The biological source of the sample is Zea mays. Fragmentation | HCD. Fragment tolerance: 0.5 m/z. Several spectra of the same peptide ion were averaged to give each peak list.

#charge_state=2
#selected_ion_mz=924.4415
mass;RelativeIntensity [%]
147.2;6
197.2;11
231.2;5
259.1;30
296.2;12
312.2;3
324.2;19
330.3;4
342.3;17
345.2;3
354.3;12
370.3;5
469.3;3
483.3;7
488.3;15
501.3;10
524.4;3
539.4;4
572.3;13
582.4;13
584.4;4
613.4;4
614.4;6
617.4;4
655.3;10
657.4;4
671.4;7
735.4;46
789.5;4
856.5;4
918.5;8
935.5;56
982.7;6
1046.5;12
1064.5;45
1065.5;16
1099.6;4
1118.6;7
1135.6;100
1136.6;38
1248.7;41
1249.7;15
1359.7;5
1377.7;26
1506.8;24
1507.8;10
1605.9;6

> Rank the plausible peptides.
{"ELVEEIAESLTENEDK": "99%"}

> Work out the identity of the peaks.
- y1, 147.2
- b3-H2O, 324.2
- b3, 342.3
- y4-NH3, 488.3
- a5, 572.3
- b5-H2O, 582.4
- y5-NH3, 617.4
- y6, 735.4
- y8-NH3, 918.5
- y8, 935.5
- b9-H2O, 982.7
- y9-H2O, 1046.5
- y9, 1064.5
- y9 isotope, 1065.5
- y10-NH3, 1118.6
- y10, 1135.6
- y10 isotope, 1136.6
- y11, 1248.7
- y11 isotope, 1249.7
- y12-H2O, 1359.7
- y12, 1377.7
- y13, 1506.8
- y13 isotope, 1507.8
- y14, 1605.9

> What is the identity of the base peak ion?
The signal at m/z 1135.6 is annotated y10: the last 10 residues (AESLTENEDK), charge 1+.

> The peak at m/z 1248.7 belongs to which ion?
The signal at m/z 1248.7 corresponds to y11, namely the last 11 residues (IAESLTENEDK), charge 1+.

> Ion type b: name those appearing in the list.
b3.